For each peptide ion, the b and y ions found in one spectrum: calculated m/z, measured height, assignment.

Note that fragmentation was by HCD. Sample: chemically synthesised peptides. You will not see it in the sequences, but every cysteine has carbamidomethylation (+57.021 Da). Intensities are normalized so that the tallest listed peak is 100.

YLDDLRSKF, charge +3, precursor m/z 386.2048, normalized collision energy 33
```
m/z = 166.086 abundance = 73.0 ann = y1
m/z = 277.155 abundance = 13.0 ann = b2
m/z = 294.181 abundance = 6.0 ann = y2
m/z = 325.703 abundance = 54.0 ann = y5++
m/z = 381.213 abundance = 7.0 ann = y3
m/z = 383.216 abundance = 24.0 ann = y6++
m/z = 432.217 abundance = 9.0 ann = b7++
m/z = 440.730 abundance = 39.0 ann = y7++
m/z = 497.272 abundance = 16.0 ann = y8++
m/z = 537.314 abundance = 24.0 ann = y4
m/z = 650.398 abundance = 96.0 ann = y5
m/z = 765.425 abundance = 66.0 ann = y6
m/z = 863.426 abundance = 12.0 ann = b7
m/z = 880.452 abundance = 100.0 ann = y7
```

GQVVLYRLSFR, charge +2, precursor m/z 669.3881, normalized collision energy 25
```
m/z = 175.119 abundance = 97.0 ann = y1
m/z = 186.087 abundance = 85.0 ann = b2
m/z = 285.156 abundance = 78.0 ann = b3
m/z = 322.187 abundance = 11.0 ann = y2
m/z = 384.224 abundance = 37.0 ann = b4
m/z = 409.219 abundance = 10.0 ann = y3
m/z = 477.780 abundance = 8.0 ann = y7++
m/z = 497.308 abundance = 16.0 ann = b5
m/z = 522.303 abundance = 21.0 ann = y4
m/z = 527.314 abundance = 18.0 ann = y8++
m/z = 576.848 abundance = 14.0 ann = y9++
m/z = 660.372 abundance = 100.0 ann = b6
m/z = 678.405 abundance = 5.0 ann = y5
m/z = 816.473 abundance = 19.0 ann = b7
m/z = 841.468 abundance = 6.0 ann = y6
m/z = 929.557 abundance = 9.0 ann = b8
m/z = 954.552 abundance = 7.0 ann = y7
m/z = 1016.589 abundance = 9.0 ann = b9
m/z = 1163.657 abundance = 49.0 ann = b10
```

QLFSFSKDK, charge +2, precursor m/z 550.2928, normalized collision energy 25
```
m/z = 147.113 abundance = 20.0 ann = y1
m/z = 242.150 abundance = 56.0 ann = b2
m/z = 262.140 abundance = 16.0 ann = y2
m/z = 356.187 abundance = 7.0 ann = y6++
m/z = 389.218 abundance = 15.0 ann = b3
m/z = 390.235 abundance = 6.0 ann = y3
m/z = 429.721 abundance = 28.0 ann = y7++
m/z = 476.250 abundance = 2.0 ann = b4
m/z = 477.267 abundance = 25.0 ann = y4
m/z = 486.263 abundance = 9.0 ann = y8++
m/z = 624.335 abundance = 25.0 ann = y5
m/z = 711.367 abundance = 51.0 ann = y6
m/z = 858.436 abundance = 100.0 ann = y7
m/z = 953.473 abundance = 6.0 ann = b8
m/z = 971.520 abundance = 7.0 ann = y8
```

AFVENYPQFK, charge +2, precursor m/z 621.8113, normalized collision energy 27
```
m/z = 147.113 abundance = 8.0 ann = y1
m/z = 219.113 abundance = 100.0 ann = b2
m/z = 294.181 abundance = 15.0 ann = y2
m/z = 318.181 abundance = 20.0 ann = b3
m/z = 422.240 abundance = 4.0 ann = y3
m/z = 447.224 abundance = 6.0 ann = b4
m/z = 463.224 abundance = 2.0 ann = y7++
m/z = 512.759 abundance = 16.0 ann = y8++
m/z = 519.293 abundance = 97.0 ann = y4
m/z = 561.267 abundance = 3.0 ann = b5
m/z = 586.293 abundance = 4.0 ann = y9++
m/z = 682.356 abundance = 27.0 ann = y5
m/z = 724.330 abundance = 7.0 ann = b6
m/z = 796.399 abundance = 60.0 ann = y6
m/z = 925.441 abundance = 98.0 ann = y7
m/z = 1024.510 abundance = 77.0 ann = y8
```

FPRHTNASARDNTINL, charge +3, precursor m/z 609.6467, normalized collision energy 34
```
m/z = 132.102 abundance = 35.1 ann = y1
m/z = 246.145 abundance = 31.9 ann = y2
m/z = 269.648 abundance = 5.3 ann = b4++
m/z = 320.172 abundance = 5.3 ann = b5++
m/z = 377.193 abundance = 12.8 ann = b6++
m/z = 401.230 abundance = 10.6 ann = b3
m/z = 412.712 abundance = 8.5 ann = b7++
m/z = 538.288 abundance = 9.6 ann = b4
m/z = 569.797 abundance = 7.4 ann = b10++
m/z = 627.310 abundance = 24.5 ann = b11++
m/z = 684.332 abundance = 38.3 ann = b12++
m/z = 713.855 abundance = 5.3 ann = y13++
m/z = 734.856 abundance = 100.0 ann = b13++
m/z = 791.398 abundance = 44.7 ann = b14++
m/z = 791.906 abundance = 28.7 ann = y14++
m/z = 824.416 abundance = 4.3 ann = b7
m/z = 848.419 abundance = 44.7 ann = b15++
m/z = 1003.517 abundance = 5.3 ann = y9
m/z = 1074.554 abundance = 5.3 ann = y10
```

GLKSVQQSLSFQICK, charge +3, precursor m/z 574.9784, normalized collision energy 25
```
m/z = 147.113 abundance = 8.0 ann = y1
m/z = 171.113 abundance = 7.0 ann = b2
m/z = 307.143 abundance = 18.0 ann = y2
m/z = 307.187 abundance = 8.0 ann = b6++
m/z = 348.181 abundance = 6.0 ann = y5++
m/z = 371.216 abundance = 10.0 ann = b7++
m/z = 391.697 abundance = 6.0 ann = y6++
m/z = 414.732 abundance = 12.0 ann = b8++
m/z = 420.228 abundance = 11.0 ann = y3
m/z = 471.274 abundance = 2.0 ann = b9++
m/z = 485.308 abundance = 5.0 ann = b5
m/z = 514.790 abundance = 7.0 ann = b10++
m/z = 548.286 abundance = 19.0 ann = y4
m/z = 555.784 abundance = 2.0 ann = y9++
m/z = 613.367 abundance = 17.0 ann = b6
m/z = 619.814 abundance = 2.0 ann = y10++
m/z = 652.354 abundance = 2.0 ann = b12++
m/z = 695.354 abundance = 27.0 ann = y5
m/z = 712.864 abundance = 1.0 ann = y12++
m/z = 741.425 abundance = 7.0 ann = b7
m/z = 776.911 abundance = 9.0 ann = y13++
m/z = 782.387 abundance = 100.0 ann = y6
m/z = 828.457 abundance = 18.0 ann = b8
m/z = 895.471 abundance = 24.0 ann = y7
m/z = 941.541 abundance = 6.0 ann = b9
m/z = 982.503 abundance = 20.0 ann = y8
m/z = 1028.573 abundance = 2.0 ann = b10
m/z = 1110.561 abundance = 6.0 ann = y9
```

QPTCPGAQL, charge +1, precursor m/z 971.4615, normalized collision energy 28
```
m/z = 226.119 abundance = 5.0 ann = b2
m/z = 260.160 abundance = 4.0 ann = y2
m/z = 327.166 abundance = 7.0 ann = b3
m/z = 331.198 abundance = 2.0 ann = y3
m/z = 388.219 abundance = 1.0 ann = y4
m/z = 485.272 abundance = 100.0 ann = y5
m/z = 487.197 abundance = 12.0 ann = b4
m/z = 584.250 abundance = 2.0 ann = b5
m/z = 641.271 abundance = 2.0 ann = b6
m/z = 645.302 abundance = 17.0 ann = y6
m/z = 712.308 abundance = 9.0 ann = b7
m/z = 746.350 abundance = 4.0 ann = y7
m/z = 840.367 abundance = 6.0 ann = b8
m/z = 843.403 abundance = 5.0 ann = y8
```

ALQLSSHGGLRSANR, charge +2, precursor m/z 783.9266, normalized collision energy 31
```
m/z = 175.119 abundance = 100.0 ann = y1
m/z = 185.128 abundance = 27.0 ann = b2
m/z = 289.162 abundance = 9.0 ann = y2
m/z = 313.187 abundance = 100.0 ann = b3
m/z = 360.199 abundance = 9.0 ann = y3
m/z = 426.271 abundance = 22.0 ann = b4
m/z = 447.231 abundance = 49.0 ann = y4
m/z = 484.263 abundance = 46.0 ann = y9++
m/z = 513.303 abundance = 11.0 ann = b5
m/z = 527.779 abundance = 20.0 ann = y10++
m/z = 571.295 abundance = 19.0 ann = y11++
m/z = 603.332 abundance = 7.0 ann = y5
m/z = 627.837 abundance = 36.0 ann = y12++
m/z = 691.866 abundance = 45.0 ann = y13++
m/z = 737.394 abundance = 14.0 ann = b7
m/z = 748.408 abundance = 17.0 ann = y14++
m/z = 773.438 abundance = 9.0 ann = y7
m/z = 794.416 abundance = 21.0 ann = b8
m/z = 830.459 abundance = 21.0 ann = y8
m/z = 964.521 abundance = 6.0 ann = b10
m/z = 967.518 abundance = 7.0 ann = y9
m/z = 1054.550 abundance = 13.0 ann = y10
m/z = 1120.622 abundance = 20.0 ann = b11
m/z = 1141.582 abundance = 21.0 ann = y11
m/z = 1278.691 abundance = 11.0 ann = b13
m/z = 1392.734 abundance = 55.0 ann = b14
```

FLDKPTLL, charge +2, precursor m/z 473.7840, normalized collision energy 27
```
m/z = 132.102 abundance = 29.0 ann = y1
m/z = 245.186 abundance = 12.0 ann = y2
m/z = 261.160 abundance = 19.0 ann = b2
m/z = 351.695 abundance = 3.0 ann = b6++
m/z = 376.187 abundance = 2.0 ann = b3
m/z = 443.286 abundance = 38.0 ann = y4
m/z = 571.381 abundance = 8.0 ann = y5
m/z = 686.408 abundance = 100.0 ann = y6
m/z = 702.382 abundance = 17.0 ann = b6
m/z = 799.492 abundance = 31.0 ann = y7
m/z = 815.466 abundance = 27.0 ann = b7
```

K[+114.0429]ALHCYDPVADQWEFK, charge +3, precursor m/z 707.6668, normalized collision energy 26
```
m/z = 147.113 abundance = 9.0 ann = y1
m/z = 294.181 abundance = 7.0 ann = y2
m/z = 444.213 abundance = 6.0 ann = b6++
m/z = 501.727 abundance = 63.0 ann = b7++
m/z = 550.253 abundance = 42.0 ann = b8++
m/z = 560.277 abundance = 50.0 ann = y9++
m/z = 564.325 abundance = 6.0 ann = b4
m/z = 599.787 abundance = 45.0 ann = b9++
m/z = 609.303 abundance = 8.0 ann = y4
m/z = 635.306 abundance = 15.0 ann = b10++
m/z = 724.356 abundance = 5.0 ann = b5
m/z = 737.362 abundance = 10.0 ann = y5
m/z = 756.849 abundance = 3.0 ann = b12++
m/z = 852.389 abundance = 27.0 ann = y6
m/z = 887.419 abundance = 4.0 ann = b6
m/z = 904.409 abundance = 4.0 ann = y14++
m/z = 923.426 abundance = 100.0 ann = y7
m/z = 1002.446 abundance = 58.0 ann = b7
m/z = 1022.494 abundance = 15.0 ann = y8
m/z = 1119.547 abundance = 40.0 ann = y9
m/z = 1198.567 abundance = 7.0 ann = b9
m/z = 1234.574 abundance = 6.0 ann = y10
```

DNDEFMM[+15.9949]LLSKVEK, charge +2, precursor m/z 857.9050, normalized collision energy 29
```
m/z = 147.113 abundance = 62.1 ann = y1
m/z = 230.077 abundance = 44.8 ann = b2
m/z = 276.155 abundance = 62.1 ann = y2
m/z = 345.104 abundance = 75.9 ann = b3
m/z = 375.224 abundance = 48.3 ann = y3
m/z = 474.147 abundance = 48.3 ann = b4
m/z = 503.319 abundance = 31.0 ann = y4
m/z = 590.351 abundance = 100.0 ann = y5
m/z = 621.215 abundance = 37.9 ann = b5
m/z = 621.335 abundance = 24.1 ann = y10++
m/z = 685.857 abundance = 34.5 ann = y11++
m/z = 703.435 abundance = 62.1 ann = y6
m/z = 743.370 abundance = 31.0 ann = y12++
m/z = 752.256 abundance = 10.3 ann = b6
m/z = 800.391 abundance = 37.9 ann = y13++
m/z = 816.519 abundance = 51.7 ann = y7
m/z = 963.554 abundance = 58.6 ann = y8
m/z = 1012.375 abundance = 6.9 ann = b8
m/z = 1094.595 abundance = 96.5 ann = y9
m/z = 1241.663 abundance = 68.9 ann = y10
m/z = 1370.706 abundance = 10.3 ann = y11
m/z = 1439.655 abundance = 24.1 ann = b12
m/z = 1485.733 abundance = 10.3 ann = y12
m/z = 1568.697 abundance = 27.6 ann = b13
```

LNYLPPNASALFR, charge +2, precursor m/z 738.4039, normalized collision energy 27
```
m/z = 228.134 abundance = 30.0 ann = b2
m/z = 391.198 abundance = 57.0 ann = b3
m/z = 438.240 abundance = 2.0 ann = y8++
m/z = 486.767 abundance = 62.0 ann = y9++
m/z = 504.282 abundance = 6.0 ann = b4
m/z = 543.309 abundance = 1.0 ann = y10++
m/z = 875.473 abundance = 7.0 ann = y8
m/z = 972.526 abundance = 100.0 ann = y9
m/z = 1085.610 abundance = 6.0 ann = y10
m/z = 1248.674 abundance = 3.0 ann = y11
```

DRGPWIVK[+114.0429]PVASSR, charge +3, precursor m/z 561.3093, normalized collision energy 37
```
m/z = 175.119 abundance = 5.0 ann = y1
m/z = 262.151 abundance = 1.0 ann = y2
m/z = 272.135 abundance = 3.0 ann = b2
m/z = 306.648 abundance = 1.0 ann = b5++
m/z = 308.674 abundance = 5.0 ann = y6++
m/z = 329.157 abundance = 2.0 ann = b3
m/z = 349.183 abundance = 4.0 ann = y3
m/z = 420.220 abundance = 16.0 ann = y4
m/z = 429.743 abundance = 4.0 ann = y7++
m/z = 519.289 abundance = 9.0 ann = y5
m/z = 533.793 abundance = 1.0 ann = b8++
m/z = 612.289 abundance = 20.0 ann = b5
m/z = 616.341 abundance = 100.0 ann = y6
m/z = 725.373 abundance = 23.0 ann = b6
m/z = 824.441 abundance = 17.0 ann = b7
m/z = 858.479 abundance = 11.0 ann = y7
m/z = 957.548 abundance = 5.0 ann = y8
m/z = 1066.579 abundance = 3.0 ann = b8
```